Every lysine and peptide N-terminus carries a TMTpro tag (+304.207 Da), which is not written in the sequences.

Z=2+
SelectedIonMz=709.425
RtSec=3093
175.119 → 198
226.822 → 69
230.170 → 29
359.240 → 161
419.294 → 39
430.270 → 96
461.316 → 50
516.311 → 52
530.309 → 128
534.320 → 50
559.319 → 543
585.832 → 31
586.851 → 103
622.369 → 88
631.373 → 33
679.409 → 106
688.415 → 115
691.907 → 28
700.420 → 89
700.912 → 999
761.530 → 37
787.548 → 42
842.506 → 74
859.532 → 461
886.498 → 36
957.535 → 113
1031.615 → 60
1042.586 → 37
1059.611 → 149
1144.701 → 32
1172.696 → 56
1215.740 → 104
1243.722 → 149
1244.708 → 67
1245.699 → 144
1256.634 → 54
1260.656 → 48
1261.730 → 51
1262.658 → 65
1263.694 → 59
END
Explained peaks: 175.119: y1 | 359.240: y3 | 559.319: y5 | 886.498: y8 | 957.535: y9 | 461.316: b1 | 859.532: b5 | 430.270: b5^2 | 1059.611: b7 | 530.309: b7^2 | 1172.696: b8 | 586.851: b8^2 | 1243.722: b9 | 622.369: b9^2 | 842.506: b5-NH3 | 1042.586: b7-NH3 | 1031.615: a7 | 1144.701: a8 | 1215.740: a9 | 700.420: precursor-H2O^2 | 700.912: precursor-NH3^2
Best match: RALVDAELAR
Conf.: firm
Share of listed intensity explained: 77%
Observed mass: 1416.835 Da

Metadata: Proteins were cut into peptides with trypsin. Acquisition instrument: Orbitrap Fusion Lumos.